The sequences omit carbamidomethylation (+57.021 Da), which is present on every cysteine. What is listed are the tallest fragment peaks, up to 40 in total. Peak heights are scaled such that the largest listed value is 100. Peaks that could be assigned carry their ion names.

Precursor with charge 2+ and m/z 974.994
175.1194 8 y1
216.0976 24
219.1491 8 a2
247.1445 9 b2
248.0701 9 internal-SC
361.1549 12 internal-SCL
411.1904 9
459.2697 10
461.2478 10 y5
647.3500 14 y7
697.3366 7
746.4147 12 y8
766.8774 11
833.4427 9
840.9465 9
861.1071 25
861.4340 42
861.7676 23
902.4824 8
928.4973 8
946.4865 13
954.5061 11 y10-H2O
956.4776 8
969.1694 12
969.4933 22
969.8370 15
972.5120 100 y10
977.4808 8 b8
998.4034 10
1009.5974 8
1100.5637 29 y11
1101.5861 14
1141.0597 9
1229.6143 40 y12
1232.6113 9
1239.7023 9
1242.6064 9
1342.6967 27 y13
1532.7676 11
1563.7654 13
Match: FVSCLLEQPEVSVTGAGR [0.99]
Mods: only the fixed ones
Calculated monoisotopic mass: 1947.9724 Da
Share of listed intensity explained: 46%
Backbone bonds with an ion: 9 of 17
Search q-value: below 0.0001
From protein: Rab3 GTPase-activating protein catalytic subunit (Rab3gap1, Q80UJ7)
Residues: 870-887

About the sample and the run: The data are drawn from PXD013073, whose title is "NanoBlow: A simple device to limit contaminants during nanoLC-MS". Sample organism: Mus musculus. Conditions of this sample: material: brain tryptic digest; dose: 100 ng peptide injected. Proteins were subjected to digestion with trypsin. Peptides were fragmented with HCD and the spectra were recorded on Q Exactive.